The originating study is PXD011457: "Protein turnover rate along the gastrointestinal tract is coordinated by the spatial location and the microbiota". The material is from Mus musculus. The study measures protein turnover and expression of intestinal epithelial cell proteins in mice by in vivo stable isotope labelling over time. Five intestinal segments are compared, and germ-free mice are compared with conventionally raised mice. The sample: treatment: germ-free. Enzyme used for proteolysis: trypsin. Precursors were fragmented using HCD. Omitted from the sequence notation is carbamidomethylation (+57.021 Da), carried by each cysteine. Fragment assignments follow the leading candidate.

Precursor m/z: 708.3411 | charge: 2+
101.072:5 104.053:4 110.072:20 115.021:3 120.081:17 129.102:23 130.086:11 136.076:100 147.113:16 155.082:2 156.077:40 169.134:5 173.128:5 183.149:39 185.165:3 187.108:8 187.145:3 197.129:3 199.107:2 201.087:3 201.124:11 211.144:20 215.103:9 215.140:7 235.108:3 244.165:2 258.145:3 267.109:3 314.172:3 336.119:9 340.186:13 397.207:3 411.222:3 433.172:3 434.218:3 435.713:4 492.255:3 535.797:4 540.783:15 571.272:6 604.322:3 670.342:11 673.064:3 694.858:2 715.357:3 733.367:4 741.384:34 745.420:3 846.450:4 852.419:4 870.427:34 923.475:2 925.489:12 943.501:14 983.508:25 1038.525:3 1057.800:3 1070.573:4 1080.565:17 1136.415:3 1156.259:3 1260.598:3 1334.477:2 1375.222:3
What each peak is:
156.077 → y1 +H
571.272 → y4 +RMQ
670.342 → y5 +V
741.384 → y6 +A
870.427 → y7 +E
435.713 → y7 2+
983.508 → y8 +L
492.255 → y8 2+
1080.565 → y9 +P
540.783 → y9 2+
336.119 → b3 +GDY
433.172 → b4 +P
1260.598 → b11
267.109 → y2-NH3
852.419 → y7-H2O
183.149 → int PL-CO
201.087 → int EA
211.144 → int PL
314.172 → int LEA
340.186 → int PLE
411.222 → int PLEA
101.072 → Q immonium
104.053 → M immonium
110.072 → H immonium
136.076 → Y immonium
First choice: GDYPLEAVRMQH (99%)
Modifications: none | Elemental formula: C61H94N18O19S | Monoisotopic mass: 1414.6663 Da | From protein: Pyruvate kinase PKM (Pkm, P52480) | Location: 368-379 | Neutral mass: 1414.668 Da | Cleavage: one end was not made by the enzyme